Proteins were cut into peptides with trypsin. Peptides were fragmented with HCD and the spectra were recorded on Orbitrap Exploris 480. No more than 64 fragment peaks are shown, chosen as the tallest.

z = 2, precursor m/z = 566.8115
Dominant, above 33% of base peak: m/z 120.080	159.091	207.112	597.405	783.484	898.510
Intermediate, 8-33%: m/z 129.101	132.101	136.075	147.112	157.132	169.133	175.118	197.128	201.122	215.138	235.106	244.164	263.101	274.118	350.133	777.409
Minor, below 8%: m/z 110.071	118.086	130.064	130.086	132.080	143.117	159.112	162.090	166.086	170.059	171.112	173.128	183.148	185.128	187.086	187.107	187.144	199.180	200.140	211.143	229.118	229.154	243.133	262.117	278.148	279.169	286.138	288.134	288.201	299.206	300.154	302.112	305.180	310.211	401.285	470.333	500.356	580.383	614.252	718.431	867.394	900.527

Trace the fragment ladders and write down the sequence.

The precursor at m/z 566.8115, charge 2+, has a neutral mass of 1131.608 Da.

y ladder (C-terminus first), start = water + proton (19.018):
y1 175.118: +156.100 = R
y2 288.201: +113.083 = L/I
y3 401.285: +113.084 = L/I
y4 500.356: +99.071 = V
y5 597.405: +97.049 = P
y6 783.484: +186.079 = W
y7 898.510: +115.026 = D
Step from the last y ion to MH+: 234.11 = a gap, perhaps A + Y, or F + S, or H + P

Stepping through the b ions from the N-terminus, beginning from a proton (1.007):
b2 235.106: +234.099 = a gap, perhaps A + Y, or F + S, or H + P
b3 350.133: +115.027 = D

Putting the steps together: [gap 234.099]DWPVLLR. This is not a full sequence. Read L as L or I.

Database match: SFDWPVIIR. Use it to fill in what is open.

234.099 = SF (calculated 234.100)
Calculated mass 1131.608 Da; observed 1131.608 Da.

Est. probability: 99%
Peak labels: 597.41: y5 | 207.11: a2 | 120.08: Imm-F | 159.09: Imm-W | 898.51: y7 | 783.48: y6 | 235.11: b2 | 350.13: b3 | 175.12: y1 | 197.13: PV internal | 274.12: DW-CO internal | 263.10: FD internal | 169.13: PV-CO internal | 401.29: y3 | 310.21: PVI internal | 299.21: y5++ | 500.36: y4 | 288.20: y2 | 580.38: y5-NH3 | 302.11: DW internal